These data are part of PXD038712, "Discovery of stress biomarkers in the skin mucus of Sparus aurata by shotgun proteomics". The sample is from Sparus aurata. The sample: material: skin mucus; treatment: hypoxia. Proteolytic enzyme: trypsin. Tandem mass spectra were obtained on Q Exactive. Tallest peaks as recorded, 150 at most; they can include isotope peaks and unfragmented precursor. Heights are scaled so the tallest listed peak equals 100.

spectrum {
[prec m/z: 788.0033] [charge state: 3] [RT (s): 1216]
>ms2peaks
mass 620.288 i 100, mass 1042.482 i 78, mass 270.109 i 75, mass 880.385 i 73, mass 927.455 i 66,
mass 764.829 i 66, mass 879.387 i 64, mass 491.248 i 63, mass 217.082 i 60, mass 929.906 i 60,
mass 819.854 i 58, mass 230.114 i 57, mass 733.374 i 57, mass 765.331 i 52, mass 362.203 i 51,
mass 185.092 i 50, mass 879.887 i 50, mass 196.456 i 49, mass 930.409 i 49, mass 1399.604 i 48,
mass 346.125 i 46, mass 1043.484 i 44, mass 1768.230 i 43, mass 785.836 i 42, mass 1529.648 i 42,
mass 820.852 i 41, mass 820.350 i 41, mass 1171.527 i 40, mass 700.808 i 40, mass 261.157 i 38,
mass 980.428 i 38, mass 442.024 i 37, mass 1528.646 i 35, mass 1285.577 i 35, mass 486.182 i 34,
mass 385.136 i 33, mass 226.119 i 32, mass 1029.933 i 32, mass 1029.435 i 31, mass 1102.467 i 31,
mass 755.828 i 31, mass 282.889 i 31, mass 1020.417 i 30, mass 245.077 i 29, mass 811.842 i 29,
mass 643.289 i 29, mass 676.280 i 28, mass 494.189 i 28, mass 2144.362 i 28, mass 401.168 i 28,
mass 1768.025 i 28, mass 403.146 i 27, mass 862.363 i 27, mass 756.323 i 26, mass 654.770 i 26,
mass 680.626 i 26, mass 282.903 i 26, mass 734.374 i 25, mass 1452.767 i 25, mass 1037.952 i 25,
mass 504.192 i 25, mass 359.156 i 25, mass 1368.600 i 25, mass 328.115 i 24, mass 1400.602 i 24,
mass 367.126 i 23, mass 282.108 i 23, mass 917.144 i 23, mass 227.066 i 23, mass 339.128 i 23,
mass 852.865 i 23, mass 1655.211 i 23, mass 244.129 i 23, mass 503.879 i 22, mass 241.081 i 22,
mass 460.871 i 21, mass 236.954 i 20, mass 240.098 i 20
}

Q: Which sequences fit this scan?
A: GTEDTTTQENNEDGHIEETNK - 99%

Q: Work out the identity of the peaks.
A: 217.082 int. DT, 227.066 int. ED-H2O, 230.114 int. TQ, 244.129 y2-NH3, 245.077 int. ED, 261.157 y2, 270.109 b3-H2O, 328.115 int. TED-H2O, 346.125 int. TED, 359.156 int. TQE, 362.203 y3, 385.136 b4-H2O, 403.146 b4, 486.182 b5-H2O, 491.248 y4, 504.192 b5, 620.288 y5, 643.289 y11++, 733.374 y6, 734.374 y6 iso1, 755.828 y13-H2O++, 756.323 y13-H2O++ iso1, 764.829 y13++, 765.331 y13++ iso1, 819.854 y14-H2O++, 820.350 y14-H2O++ iso1, 820.852 y14-H2O++ iso2, 879.387 y15++, 879.887 y15++ iso1, 880.385 y15++ iso2, 927.455 y8, 929.906 y16++, 930.409 y16++ iso1, 980.428 y17++, 1029.435 y18-NH3++, 1029.933 y18-NH3++ iso1, 1037.952 y18++, 1042.482 y9, 1043.484 y9 iso1, 1102.467 y19++, 1171.527 y10, 1285.577 y11, 1399.604 y12, 1400.602 y12 iso1, 1528.646 y13, 1529.648 y13 iso1

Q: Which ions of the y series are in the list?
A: y2, y3, y4, y5, y6, y8, y9, y10, y11, y12, y13, y15, y16, y17, y18 and y19.

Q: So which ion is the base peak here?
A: m/z 620.288 is labelled y5, which refers to the last 5 residues (EETNK), charge 1+.

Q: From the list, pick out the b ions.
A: b4 and b5.